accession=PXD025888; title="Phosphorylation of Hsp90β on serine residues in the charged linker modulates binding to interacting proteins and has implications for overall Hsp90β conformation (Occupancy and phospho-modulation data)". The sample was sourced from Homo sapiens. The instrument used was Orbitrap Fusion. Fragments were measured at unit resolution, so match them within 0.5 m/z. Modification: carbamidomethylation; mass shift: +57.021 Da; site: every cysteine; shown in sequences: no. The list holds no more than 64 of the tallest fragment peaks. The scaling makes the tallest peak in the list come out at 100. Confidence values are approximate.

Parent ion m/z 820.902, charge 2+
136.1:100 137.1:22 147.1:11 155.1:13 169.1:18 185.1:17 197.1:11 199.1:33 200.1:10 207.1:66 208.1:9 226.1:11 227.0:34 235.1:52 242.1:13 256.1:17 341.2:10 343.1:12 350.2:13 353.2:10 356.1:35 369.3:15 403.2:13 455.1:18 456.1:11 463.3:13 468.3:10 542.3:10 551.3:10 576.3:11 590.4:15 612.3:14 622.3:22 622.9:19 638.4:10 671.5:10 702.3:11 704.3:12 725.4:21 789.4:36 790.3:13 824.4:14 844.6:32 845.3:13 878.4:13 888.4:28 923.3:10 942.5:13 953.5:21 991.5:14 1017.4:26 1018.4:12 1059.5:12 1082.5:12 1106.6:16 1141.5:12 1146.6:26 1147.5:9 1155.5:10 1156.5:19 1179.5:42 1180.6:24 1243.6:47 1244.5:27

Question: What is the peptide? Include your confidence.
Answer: SFYPEEVSSM[+15.9949]VLTK[+8.0142]
Estimated probability: 0.99

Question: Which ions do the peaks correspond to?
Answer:
- y1+, 155.1
- y2+, 256.1
- y3+, 369.3
- y4+, 468.3
- y6+, 702.3
- y7+, 789.4
- y8+, 888.4
- y9+, 1017.4
- y10+, 1146.6
- y11+, 1243.6
- y11++, 622.3
- b2+, 235.1
- a2+, 207.1
- Imm-Y, 136.1
- y7+ iso1, 790.3
- y9+ iso1, 1018.4
- y10+ iso1, 1147.5
- y11+ iso1, 1244.5

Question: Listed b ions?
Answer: b2.

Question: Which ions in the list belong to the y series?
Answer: y1, y2, y3, y4, y6, y7, y8, y9, y10 and y11.

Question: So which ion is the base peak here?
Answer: m/z 136.1 is due to Imm-Y, that is, the immonium ion of tyrosine.

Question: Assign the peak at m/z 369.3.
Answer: The annotation at m/z 369.3 is y3+, which stands for the last 3 residues (LTK), charge 1+.